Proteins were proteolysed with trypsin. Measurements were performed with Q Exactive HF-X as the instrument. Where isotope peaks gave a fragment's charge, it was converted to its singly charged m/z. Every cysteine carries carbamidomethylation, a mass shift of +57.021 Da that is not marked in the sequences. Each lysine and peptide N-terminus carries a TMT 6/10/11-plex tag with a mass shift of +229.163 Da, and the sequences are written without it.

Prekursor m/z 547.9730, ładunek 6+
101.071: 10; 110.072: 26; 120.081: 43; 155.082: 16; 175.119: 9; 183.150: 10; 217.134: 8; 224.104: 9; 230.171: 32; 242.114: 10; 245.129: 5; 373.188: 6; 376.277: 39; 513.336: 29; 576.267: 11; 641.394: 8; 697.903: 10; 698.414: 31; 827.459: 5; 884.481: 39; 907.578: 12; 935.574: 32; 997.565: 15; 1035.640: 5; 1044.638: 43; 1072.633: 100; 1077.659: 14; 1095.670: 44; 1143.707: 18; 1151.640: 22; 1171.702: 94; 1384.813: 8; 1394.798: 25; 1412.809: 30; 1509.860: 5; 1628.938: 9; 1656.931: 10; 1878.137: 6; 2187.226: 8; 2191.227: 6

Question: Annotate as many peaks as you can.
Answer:
| m/z | ion |
|---|---|
| 376.277 | y1+ +K |
| 513.336 | y2+ +H |
| 641.394 | y4+ +GA |
| 698.414 | y5+ +G |
| 827.459 | y6+ +E |
| 884.481 | y7+ +G |
| 997.565 | y8+ +L |
| 1151.640 | y10+ +GP |
| 935.574 | b4+ |
| 1072.633 | b5+ +H |
| 1171.702 | b6+ +V |
| 1412.809 | b9+ +PGS |
| 1509.860 | b10+ +P |
| 1656.931 | b11+ +F |
| 1394.798 | b9-H2O+ |
| 697.903 | b9-H2O++ |
| 907.578 | a4+ |
| 1044.638 | a5+ |
| 1143.707 | a6+ |
| 1384.813 | a9+ |
| 1628.938 | a11+ |
| 155.082 | int(PG) |
| 217.134 | int(PF-CO) |
| 224.104 | int(PGS-H2O) |
| 242.114 | int(PGS) |
| 245.129 | int(PF) |
| 373.188 | int(PFQ) |
| 101.071 | immonium Q |
| 110.072 | immonium H |
| 120.081 | immonium F |
| 230.171 | intact tag |

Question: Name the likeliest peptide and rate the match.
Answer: YKGQHVPGSPFQFTVGPLGEGGAHK (99%)